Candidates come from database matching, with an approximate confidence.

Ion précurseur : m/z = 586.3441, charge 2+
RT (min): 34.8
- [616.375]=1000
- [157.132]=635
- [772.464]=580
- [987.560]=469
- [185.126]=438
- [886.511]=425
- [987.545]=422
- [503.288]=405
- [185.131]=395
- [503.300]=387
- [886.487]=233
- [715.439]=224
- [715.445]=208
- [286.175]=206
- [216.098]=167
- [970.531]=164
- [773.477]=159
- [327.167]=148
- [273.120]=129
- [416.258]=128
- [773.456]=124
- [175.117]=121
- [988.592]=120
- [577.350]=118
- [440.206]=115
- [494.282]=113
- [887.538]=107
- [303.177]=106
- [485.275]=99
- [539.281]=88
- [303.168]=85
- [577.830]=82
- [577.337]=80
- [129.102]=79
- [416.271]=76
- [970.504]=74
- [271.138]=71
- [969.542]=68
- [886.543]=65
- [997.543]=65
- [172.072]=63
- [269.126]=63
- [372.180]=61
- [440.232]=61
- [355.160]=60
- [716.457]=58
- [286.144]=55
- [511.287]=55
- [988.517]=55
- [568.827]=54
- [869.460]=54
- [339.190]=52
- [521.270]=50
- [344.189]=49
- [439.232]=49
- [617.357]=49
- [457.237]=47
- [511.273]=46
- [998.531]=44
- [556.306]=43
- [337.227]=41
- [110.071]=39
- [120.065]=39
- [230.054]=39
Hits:
  ALTNGVLSIQR: 99%
PTMs: none | Chemical formula: C50H90N16O16 | Theoretical neutral mass: 1170.6721 Da | Error: +1.3 ppm | Matched intensity: 67% | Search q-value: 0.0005
Matched peaks:
m/z 175.117: y1
m/z 303.177: y2
m/z 416.258: y3
m/z 503.288: y4
m/z 616.375: y5
m/z 715.445: y6
m/z 772.464: y7
m/z 886.511: y8
m/z 987.560: y9
m/z 494.282: y9++
m/z 185.126: b2
m/z 286.175: b3
m/z 457.237: b5
m/z 556.306: b6
m/z 997.543: b10
m/z 286.144: y2-NH3
m/z 485.275: y4-H2O
m/z 869.460: y8-NH3
m/z 969.542: y9-H2O
m/z 970.531: y9-NH3
m/z 439.232: b5-H2O
m/z 440.206: b5-NH3
m/z 539.281: b6-NH3
m/z 157.132: a2
m/z 577.337: prec-H2O++
m/z 577.830: prec-NH3++
m/z 172.072: int(NG)
m/z 216.098: int(TN)
m/z 271.138: int(NGV)
m/z 273.120: int(TNG)
m/z 372.180: int(TNGV)
m/z 716.457: y6 M+1
m/z 773.456: y7 M+1
m/z 773.477: y7 M+1
m/z 998.531: b10 M+1

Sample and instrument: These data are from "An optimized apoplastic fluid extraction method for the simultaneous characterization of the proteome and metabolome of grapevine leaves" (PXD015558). Species: Vitis vinifera. Recorded for this sample: material: leaf apoplastic fluid; extract: apoplastic proteins, methanol/ammonium acetate precipitated, in-gel trypsin digest. The protease here was trypsin. Spectrometer: TripleTOF 6600.